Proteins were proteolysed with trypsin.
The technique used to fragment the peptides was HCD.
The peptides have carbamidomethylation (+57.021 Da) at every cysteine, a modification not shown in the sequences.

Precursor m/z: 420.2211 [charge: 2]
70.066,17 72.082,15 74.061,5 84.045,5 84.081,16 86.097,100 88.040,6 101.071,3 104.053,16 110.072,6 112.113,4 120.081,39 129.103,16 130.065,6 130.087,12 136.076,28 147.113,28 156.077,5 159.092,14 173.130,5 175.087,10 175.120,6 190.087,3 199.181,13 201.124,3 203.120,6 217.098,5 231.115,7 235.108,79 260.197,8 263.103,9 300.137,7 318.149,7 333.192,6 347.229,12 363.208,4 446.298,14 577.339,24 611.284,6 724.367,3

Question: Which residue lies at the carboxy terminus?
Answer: K, that is, lysine.

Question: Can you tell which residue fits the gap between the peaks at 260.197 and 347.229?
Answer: The distance between the peaks is 87.032, which fits the residue mass of serine (S), 87.032.

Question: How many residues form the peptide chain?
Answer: Residues: 7.

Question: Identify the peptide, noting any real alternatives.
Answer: DFMVSIK (high)

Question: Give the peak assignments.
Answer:
mz,ion
86.097,imm. L/I
235.108,a2
120.081,imm. F
147.113,y1
577.339,y5
129.103,y1-18
84.081,imm. K-17
104.053,imm. M
72.082,imm. V
446.298,y4
130.087,y1-17
347.229,y3
263.103,b2
260.197,y2
300.137,int(MVS-18)
231.115,int(MV)
318.149,int(MVS)
88.040,a1
203.120,int(MV-28)
173.130,int(SI-28)
201.124,int(SI)

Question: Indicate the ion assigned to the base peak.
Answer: m/z 86.097 is labelled imm. L/I, which refers to the immonium ion of leucine or isoleucine.